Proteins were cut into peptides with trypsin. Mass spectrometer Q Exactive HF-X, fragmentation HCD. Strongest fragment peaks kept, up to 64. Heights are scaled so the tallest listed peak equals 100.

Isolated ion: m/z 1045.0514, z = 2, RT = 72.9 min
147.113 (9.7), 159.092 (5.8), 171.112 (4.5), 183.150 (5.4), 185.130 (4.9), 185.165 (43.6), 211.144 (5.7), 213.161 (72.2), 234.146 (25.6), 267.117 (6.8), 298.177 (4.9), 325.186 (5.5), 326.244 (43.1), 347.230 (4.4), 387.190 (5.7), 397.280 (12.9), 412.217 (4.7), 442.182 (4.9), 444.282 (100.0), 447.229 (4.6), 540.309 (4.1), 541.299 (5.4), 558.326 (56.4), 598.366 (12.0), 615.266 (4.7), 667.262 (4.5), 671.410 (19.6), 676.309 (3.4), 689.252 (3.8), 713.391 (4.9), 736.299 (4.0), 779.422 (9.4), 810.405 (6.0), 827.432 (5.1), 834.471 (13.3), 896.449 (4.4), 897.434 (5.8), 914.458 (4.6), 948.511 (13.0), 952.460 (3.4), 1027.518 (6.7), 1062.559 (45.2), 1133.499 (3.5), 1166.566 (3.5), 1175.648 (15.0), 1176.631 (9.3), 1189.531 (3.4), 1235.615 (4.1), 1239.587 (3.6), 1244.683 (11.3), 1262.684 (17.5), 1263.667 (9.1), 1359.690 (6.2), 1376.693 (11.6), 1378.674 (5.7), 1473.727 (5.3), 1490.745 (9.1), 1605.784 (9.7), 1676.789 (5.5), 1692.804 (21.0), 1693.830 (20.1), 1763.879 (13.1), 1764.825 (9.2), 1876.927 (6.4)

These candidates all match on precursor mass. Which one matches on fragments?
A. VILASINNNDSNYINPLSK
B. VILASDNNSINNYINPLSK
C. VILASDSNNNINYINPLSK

Selected: B, VILASDNNSINNYINPLSK. Matches among the b and y ions: 16 for A, 23 for B and 18 for C.

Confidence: almost certain
Marked peaks: 147.11 is y1+; 183.15 is PL-CO internal; 185.13 is LA internal; 185.17 is a2+; 211.14 is PL internal; 213.16 is b2+; 234.15 is y2+; 298.18 is PLS internal; 325.19 is INP internal; 326.24 is b3+; 347.23 is y3+; 387.19 is LASD internal; 397.28 is b4+; 412.22 is NPLS internal; 444.28 is y4+; 540.31 is y5-H2O+; 541.30 is y5-NH3+; 558.33 is y5+; 671.41 is y6+; 713.39 is b7+; 810.41 is b8-NH3+; 827.43 is b8+; 834.47 is y7+; 896.45 is b9-H2O+; 897.43 is b9-NH3+; 914.46 is b9+; 948.51 is y8+; 1062.56 is y9+; 1175.65 is y10+; 1244.68 is y11-H2O+; 1262.68 is y11+; 1359.69 is y12-NH3+; 1376.69 is y12+; 1473.73 is y13-NH3+; 1490.75 is y13+; 1605.78 is y14+; 1692.80 is y15+; 1763.88 is y16+; 1876.93 is y17+